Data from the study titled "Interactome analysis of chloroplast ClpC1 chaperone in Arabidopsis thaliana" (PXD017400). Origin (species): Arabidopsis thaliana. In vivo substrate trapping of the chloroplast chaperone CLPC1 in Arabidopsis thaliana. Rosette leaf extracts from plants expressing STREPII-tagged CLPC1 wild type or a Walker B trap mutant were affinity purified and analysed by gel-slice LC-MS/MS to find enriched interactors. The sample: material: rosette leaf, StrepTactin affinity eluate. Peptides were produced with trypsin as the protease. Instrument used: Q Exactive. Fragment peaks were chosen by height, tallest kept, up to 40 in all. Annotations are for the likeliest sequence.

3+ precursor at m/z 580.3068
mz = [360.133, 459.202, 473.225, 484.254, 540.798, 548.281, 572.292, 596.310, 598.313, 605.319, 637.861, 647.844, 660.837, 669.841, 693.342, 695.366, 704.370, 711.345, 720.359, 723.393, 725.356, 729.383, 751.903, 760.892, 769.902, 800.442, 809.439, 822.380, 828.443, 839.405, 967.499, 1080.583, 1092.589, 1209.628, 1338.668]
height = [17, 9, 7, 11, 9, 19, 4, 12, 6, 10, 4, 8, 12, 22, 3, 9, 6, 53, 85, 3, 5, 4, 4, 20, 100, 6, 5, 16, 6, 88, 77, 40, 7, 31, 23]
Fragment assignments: 548.281: y4 | 711.345: y5 | 839.405: y6 | 967.499: y7 | 484.254: y7^2 | 1080.583: y8 | 540.798: y8^2 | 1209.628: y9 | 605.319: y9^2 | 720.359: y11^2 | 769.902: y12^2 | 596.310: b10^2 | 1338.668: b11 | 669.841: b11^2 | 693.342: y5-H2O | 822.380: y6-NH3 | 760.892: y12-H2O^2 | 660.837: b11-H2O^2 | 473.225: int. TEEL
Best match: SLVTEELKQYFRPE (secure)
Mods: none
Calculated mass: 1737.8938 Da
Mass error: +2.8 ppm
Matched intensity: 86%
Cleavages seen: 9 of 13
Cleavage: one end was not made by the enzyme